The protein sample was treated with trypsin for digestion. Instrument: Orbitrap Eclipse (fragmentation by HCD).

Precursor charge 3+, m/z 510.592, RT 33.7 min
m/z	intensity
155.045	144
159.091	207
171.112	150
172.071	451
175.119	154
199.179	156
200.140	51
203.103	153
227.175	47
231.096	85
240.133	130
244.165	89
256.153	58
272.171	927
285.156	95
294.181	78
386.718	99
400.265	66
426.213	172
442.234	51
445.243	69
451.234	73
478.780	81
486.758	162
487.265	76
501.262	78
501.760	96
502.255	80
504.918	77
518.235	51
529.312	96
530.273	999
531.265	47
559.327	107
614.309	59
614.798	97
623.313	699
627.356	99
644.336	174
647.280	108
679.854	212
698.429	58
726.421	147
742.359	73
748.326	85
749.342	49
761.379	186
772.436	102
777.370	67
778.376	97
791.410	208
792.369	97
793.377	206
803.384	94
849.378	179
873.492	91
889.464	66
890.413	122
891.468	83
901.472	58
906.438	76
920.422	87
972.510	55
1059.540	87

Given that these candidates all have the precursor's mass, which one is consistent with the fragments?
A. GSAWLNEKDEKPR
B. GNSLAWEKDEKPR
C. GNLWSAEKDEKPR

C, that is, GNLWSAEKDEKPR. Totals of matched b and y ions: 9 for A, 11 for B and 17 for C.

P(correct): 0.99
Marked peaks: y1 = 175.119; y2 = 272.171; y3 = 400.265; y4 = 529.312; y5 = 644.336; y6 = 772.436; y6^2 = 386.718; y7 = 901.472; y7^2 = 451.234; y8 = 972.510; y8^2 = 486.758; y9 = 1059.540; y9^2 = 530.273; y10^2 = 623.313; y11^2 = 679.854; b2 = 172.071; b3 = 285.156; y4-H2O^2 = 256.153; y7-H2O^2 = 442.234; y10-H2O^2 = 614.309; y10-NH3^2 = 614.798; b2-NH3 = 155.045; precursor-NH3^3 = 504.918; internal KDEK = 501.262; immonium W = 159.091